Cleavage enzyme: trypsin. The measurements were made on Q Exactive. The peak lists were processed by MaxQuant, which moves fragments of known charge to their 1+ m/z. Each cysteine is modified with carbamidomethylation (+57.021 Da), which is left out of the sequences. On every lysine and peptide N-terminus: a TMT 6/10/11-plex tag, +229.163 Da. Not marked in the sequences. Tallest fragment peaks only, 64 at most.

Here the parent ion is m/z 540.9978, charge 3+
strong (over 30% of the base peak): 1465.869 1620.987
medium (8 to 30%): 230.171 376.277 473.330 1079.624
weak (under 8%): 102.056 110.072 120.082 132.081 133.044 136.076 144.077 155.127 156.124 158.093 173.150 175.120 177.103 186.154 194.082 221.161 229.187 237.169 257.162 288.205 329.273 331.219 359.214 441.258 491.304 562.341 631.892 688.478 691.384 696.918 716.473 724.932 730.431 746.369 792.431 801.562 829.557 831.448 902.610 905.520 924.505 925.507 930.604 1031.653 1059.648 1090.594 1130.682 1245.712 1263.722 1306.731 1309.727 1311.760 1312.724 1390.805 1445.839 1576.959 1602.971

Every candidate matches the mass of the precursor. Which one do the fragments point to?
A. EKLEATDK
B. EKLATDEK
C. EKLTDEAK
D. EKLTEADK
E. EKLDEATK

D: EKLTEADK. In terms of matched b and y ions, the counts are 10 for A, 8 for B, 10 for C, 14 for D and 8 for E.

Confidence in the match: 99%
Labelled peaks: 102.056 imm. E; 230.171 intact tag; 331.219 a1; 359.214 b1; 376.277 y1; 491.304 y2; 562.341 y3; 631.892 y7^2; 688.478 a2; 691.384 y4; 716.473 b2; 792.431 y5; 801.562 a3; 829.557 b3; 902.610 a4; 905.520 y6; 930.604 b4; 1031.653 a5; 1059.648 b5; 1130.682 b6; 1245.712 b7; 1620.987 precursor